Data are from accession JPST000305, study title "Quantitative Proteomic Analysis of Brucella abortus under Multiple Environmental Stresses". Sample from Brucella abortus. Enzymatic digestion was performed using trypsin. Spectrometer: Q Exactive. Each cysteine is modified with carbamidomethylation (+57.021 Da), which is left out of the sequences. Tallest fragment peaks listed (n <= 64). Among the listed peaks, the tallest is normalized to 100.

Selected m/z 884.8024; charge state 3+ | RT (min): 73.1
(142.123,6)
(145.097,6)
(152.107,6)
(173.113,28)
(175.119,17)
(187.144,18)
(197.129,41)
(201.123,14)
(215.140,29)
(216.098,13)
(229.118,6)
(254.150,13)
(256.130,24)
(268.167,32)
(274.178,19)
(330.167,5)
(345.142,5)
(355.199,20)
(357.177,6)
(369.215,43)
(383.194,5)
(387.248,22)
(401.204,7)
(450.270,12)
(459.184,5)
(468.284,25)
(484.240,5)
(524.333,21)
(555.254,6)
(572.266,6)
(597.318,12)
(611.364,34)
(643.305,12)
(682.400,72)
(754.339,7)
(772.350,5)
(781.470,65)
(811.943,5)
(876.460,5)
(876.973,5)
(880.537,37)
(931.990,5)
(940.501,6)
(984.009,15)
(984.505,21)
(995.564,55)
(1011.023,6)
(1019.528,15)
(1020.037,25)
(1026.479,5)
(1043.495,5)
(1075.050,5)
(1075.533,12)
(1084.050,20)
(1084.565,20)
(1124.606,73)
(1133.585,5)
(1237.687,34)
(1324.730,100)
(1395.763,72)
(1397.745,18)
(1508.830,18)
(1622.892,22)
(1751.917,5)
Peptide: LTATVEASQENLASLEDVVASHIVR (0.99)
PTMs: none
Chemical formula: C113H190N32O41
Mass error: +3.3 ppm
Matched intensity: 81%
Source protein: DUF2218 domain-containing protein (BruAb1_1279, Q57CL8)
Protein positions: 56-80
Measured neutral mass: 2651.385 Da
Order taken from the database: L1-T2, A3-V5, I23-V24
Peak identities: [(175.119, "y(1)"), (524.333, "y(4)"), (611.364, "y(5)"), (682.400, "y(6)"), (781.470, "y(7)"), (880.537, "y(8)"), (995.564, "y(9)"), (1124.606, "y(10)"), (1237.687, "y(11)"), (1324.730, "y(12)"), (1395.763, "y(13)"), (1508.830, "y(14)"), (1622.892, "y(15)"), (811.943, "y(15)++"), (1751.917, "y(16)"), (876.460, "y(16)++"), (940.501, "y(17)++"), (984.009, "y(18)++"), (1019.528, "y(19)++"), (1084.050, "y(20)++"), (215.140, "b(2)"), (1133.585, "b(22)++"), (254.150, "y(4)-NH3++"), (931.990, "y(17)-NH3++"), (1011.023, "y(19)-NH3++"), (1075.050, "y(20)-H2O++"), (1075.533, "y(20)-NH3++"), (197.129, "b(2)-H2O"), (268.167, "b(3)-H2O"), (369.215, "b(4)-H2O"), (468.284, "b(5)-H2O"), (597.318, "b(6)-H2O"), (187.144, "a(2)"), (201.123, "int(TV)"), (216.098, "int(SQ)"), (229.118, "int(VE)"), (330.167, "int(TVE)"), (345.142, "int(SQE)"), (357.177, "int(ENL)"), (401.204, "int(ATVE)"), (459.184, "int(SQEN)"), (984.505, "y(18)++ iso1"), (1020.037, "y(19)++ iso1")]